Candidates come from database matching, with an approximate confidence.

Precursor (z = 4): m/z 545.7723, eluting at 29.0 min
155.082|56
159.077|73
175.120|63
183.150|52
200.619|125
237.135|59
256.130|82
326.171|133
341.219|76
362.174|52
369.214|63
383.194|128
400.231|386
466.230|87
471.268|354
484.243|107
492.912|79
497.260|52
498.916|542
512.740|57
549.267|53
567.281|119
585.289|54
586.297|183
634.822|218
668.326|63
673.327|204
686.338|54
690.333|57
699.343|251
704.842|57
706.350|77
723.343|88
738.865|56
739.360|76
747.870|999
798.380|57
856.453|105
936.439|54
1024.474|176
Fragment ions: y1 175.120, y3 400.231, y3 2+ 200.619, y4 471.268, y5 586.297, y6 673.327, y12 2+ 634.822, y13 2+ 699.343, y14 2+ 747.870, y14 3+ 498.916, b2 159.077, b3 256.130, b4 369.214, b5 484.243, b6 585.289, b7 686.338, b14 2+ 704.842, y13-H2O 2+ 690.333, y14-H2O 2+ 738.865, y14-NH3 2+ 739.360, b5-H2O 466.230, b6-H2O 567.281, b7-H2O 668.326, a4 341.219, internal-GP 155.082, internal-PLD 326.171, internal-GPLD 383.194
Assignment: TGPLDTTPEGRPGEVSDAPQR
P(correct): 0.99
Modifications: none
Chemical formula: C90H146N28O35
Monoisotopic mass: 2179.0505 Da
Organism: Homo sapiens
Order taken from the database: T1-G2, G10-E14, P19-Q20

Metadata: The sample derives from Homo sapiens. Ions fragmented via HCD.